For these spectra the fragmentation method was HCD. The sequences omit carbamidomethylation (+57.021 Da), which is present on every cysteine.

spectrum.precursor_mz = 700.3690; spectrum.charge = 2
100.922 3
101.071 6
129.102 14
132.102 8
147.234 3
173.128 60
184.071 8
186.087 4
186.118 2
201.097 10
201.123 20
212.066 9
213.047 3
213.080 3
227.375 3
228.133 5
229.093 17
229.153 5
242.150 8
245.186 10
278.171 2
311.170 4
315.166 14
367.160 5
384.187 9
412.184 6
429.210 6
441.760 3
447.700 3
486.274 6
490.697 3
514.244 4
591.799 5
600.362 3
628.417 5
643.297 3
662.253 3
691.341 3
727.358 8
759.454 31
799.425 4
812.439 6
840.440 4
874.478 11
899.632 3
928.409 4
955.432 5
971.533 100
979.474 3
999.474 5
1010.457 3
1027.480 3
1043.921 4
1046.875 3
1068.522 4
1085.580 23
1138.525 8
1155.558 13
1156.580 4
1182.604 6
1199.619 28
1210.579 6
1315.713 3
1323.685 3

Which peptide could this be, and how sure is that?
SINNPDMRVQIL (confidence 99%)

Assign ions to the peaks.
| m/z | ion |
|---|---|
| 101.071 | imm Q |
| 132.102 | y1 |
| 173.128 | a2 |
| 201.097 | internal-NN-CO |
| 201.123 | b2 |
| 228.133 | internal-IN |
| 229.093 | internal-NN |
| 242.150 | internal-QI |
| 245.186 | y2 |
| 315.166 | b3 |
| 412.184 | b4-NH3 |
| 429.210 | b4 |
| 486.274 | y8++ |
| 591.799 | y10-NH3++ |
| 628.417 | y5 |
| 727.358 | internal-PDMRVQ |
| 759.454 | y6 |
| 874.478 | y7 |
| 971.533 | y8 |
| 1010.457 | b9-NH3 |
| 1085.580 | y9 |
| 1138.525 | b10-NH3 |
| 1155.558 | b10 |
| 1182.604 | y10-NH3 |
| 1199.619 | y10 |

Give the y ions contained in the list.
y1, y2, y5, y6, y7, y8, y9 and y10.

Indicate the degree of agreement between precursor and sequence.
The computed m/z is 700.3717; the error is therefore -3.9 ppm.

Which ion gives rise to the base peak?
The ion at m/z 971.533 is y8, corresponding to the last 8 residues (PDMRVQIL), charge 1+.